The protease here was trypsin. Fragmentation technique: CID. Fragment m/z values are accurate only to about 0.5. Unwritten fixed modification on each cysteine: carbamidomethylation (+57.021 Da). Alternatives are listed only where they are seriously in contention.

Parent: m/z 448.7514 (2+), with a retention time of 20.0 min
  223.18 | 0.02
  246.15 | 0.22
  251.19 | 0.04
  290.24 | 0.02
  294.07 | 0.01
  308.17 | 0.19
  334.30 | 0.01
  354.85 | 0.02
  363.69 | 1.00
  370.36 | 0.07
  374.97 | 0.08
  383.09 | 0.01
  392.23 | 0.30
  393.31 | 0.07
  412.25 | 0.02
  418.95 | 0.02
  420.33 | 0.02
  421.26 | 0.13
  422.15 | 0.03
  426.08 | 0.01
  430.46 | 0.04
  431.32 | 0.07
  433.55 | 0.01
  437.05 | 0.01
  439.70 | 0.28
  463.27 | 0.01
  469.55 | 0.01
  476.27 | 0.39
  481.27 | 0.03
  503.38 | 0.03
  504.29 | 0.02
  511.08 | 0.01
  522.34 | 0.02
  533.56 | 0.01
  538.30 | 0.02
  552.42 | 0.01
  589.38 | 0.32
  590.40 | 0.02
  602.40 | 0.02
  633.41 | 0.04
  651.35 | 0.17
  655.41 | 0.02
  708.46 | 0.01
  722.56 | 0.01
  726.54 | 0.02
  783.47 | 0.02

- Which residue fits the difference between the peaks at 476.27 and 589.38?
  The match is leucine or isoleucine (L/I): gap 113.11, residue mass 113.08.

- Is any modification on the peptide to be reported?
  No modification to report.

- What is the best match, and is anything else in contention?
  IGHITEAR
Match probability: 99%

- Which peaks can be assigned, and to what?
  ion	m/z
y2	246.15
b3	308.17
y6++	363.69
y7++	392.23
b4	421.26
b4 isotope	422.15
p-H2O++	439.70
y4	476.27
b5	522.34
y5	589.38
y5 isotope	590.40
b6-H2O	633.41
b6	651.35
y7	783.47

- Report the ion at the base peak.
  m/z 363.69 is y6++: the last 6 residues (HITEAR), charge 2+.

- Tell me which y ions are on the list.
  y2, y4, y5, y6 and y7.

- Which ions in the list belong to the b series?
  b3, b4, b5 and b6.